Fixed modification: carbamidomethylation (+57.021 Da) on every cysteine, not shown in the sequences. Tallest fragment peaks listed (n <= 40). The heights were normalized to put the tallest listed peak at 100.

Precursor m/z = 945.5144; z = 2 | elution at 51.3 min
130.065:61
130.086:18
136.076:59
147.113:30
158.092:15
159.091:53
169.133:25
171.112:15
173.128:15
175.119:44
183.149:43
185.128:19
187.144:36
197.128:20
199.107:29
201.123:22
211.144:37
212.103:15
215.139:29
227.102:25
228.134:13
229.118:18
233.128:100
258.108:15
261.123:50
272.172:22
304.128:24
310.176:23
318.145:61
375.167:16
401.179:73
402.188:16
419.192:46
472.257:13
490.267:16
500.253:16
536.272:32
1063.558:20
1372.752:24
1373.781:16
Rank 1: PYGTVPIVSSTGGLVDTVK
Estimated probability: 0.85
Modifications: none
Precursor error: -0.2 ppm
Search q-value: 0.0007
Specificity: one end was not made by the enzyme
Order not shown by the fragments: P1-Y2, P6-V8, S9-V18
Ions assigned: 233.128 = a2+, 401.179 = b4-H2O+, 318.145 = b3+, 136.076 = imm. Y, 261.123 = b2+, 419.192 = b4+, 183.149 = int(PI-CO), 211.144 = int(PI), 147.113 = y1+, 169.133 = int(VP-CO), 1372.752 = y14+, 201.123 = int(TV), 197.128 = int(VP), 1063.558 = y11+, 130.086 = y1-NH3+, 500.253 = b5-H2O+, 173.128 = int(TV-CO), 171.112 = int(GL), 228.134 = int(GGL)

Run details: Proteolysis: trypsin. Fragmentation used: HCD.